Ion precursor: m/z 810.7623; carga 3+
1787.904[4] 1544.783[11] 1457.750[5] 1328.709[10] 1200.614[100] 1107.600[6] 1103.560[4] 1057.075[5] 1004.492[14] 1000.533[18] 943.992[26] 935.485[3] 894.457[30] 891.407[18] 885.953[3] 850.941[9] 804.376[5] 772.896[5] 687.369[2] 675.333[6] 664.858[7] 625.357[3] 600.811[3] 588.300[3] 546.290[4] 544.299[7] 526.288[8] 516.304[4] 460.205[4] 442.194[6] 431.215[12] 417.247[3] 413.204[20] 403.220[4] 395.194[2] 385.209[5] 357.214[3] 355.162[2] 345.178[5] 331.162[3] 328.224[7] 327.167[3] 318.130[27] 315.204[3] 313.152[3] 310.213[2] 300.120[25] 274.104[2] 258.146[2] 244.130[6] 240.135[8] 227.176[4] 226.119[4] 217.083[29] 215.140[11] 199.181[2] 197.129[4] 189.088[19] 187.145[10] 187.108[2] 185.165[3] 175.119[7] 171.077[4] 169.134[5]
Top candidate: SETLLVSGVSEKPVLSEEEIER 0.99
Modifications: none | Elemental formula: C104H176N26O40 | Precursor mass error: +4.7 ppm | Intensity explained: 93% | Taxon: Danio rerio | Precursor neutral mass: 2429.265 Da
Explained peaks: y10 1200.61; y16++ 894.46; b2 217.08; b3 318.13; y17++ 943.99; b3-H2O 300.12; b4-H2O 413.20; a2 189.09; y18++ 1000.53; y7 891.41; y8 1004.49; b4 431.22; y13 1544.78; internal TL 215.14; y11 1328.71; internal TL-CO 187.15; y15++ 850.94; internal EK-H2O 240.14; b5-H2O 526.29; internal TLL 328.22; b5 544.30; y11++ 664.86; y1 175.12; internal VSG 244.13; y5 675.33; y20++ 1107.60; y19++ 1057.08; internal SEK 345.18; y13++ 772.90; internal PV-CO 169.13; y12 1457.75; y6 804.38; y9 1103.56; y4 546.29; internal VSG-H2O 226.12; internal PV 197.13; y16 1787.90; internal LL 227.18; a4 403.22; a5 516.30; y3 417.25; internal SEK-H2O 327.17; y10++ 600.81; y17-NH3++ 935.49; b6-H2O 625.36; internal LVSG 357.21; internal SGVS 331.16; internal PVL 310.21; internal EK 258.15; internal LL-CO 199.18; internal VS 187.11

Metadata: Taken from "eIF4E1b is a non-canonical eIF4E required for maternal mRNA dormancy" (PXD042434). Biological source: Danio rerio. The sample was digested using trypsin. Fragmented by HCD.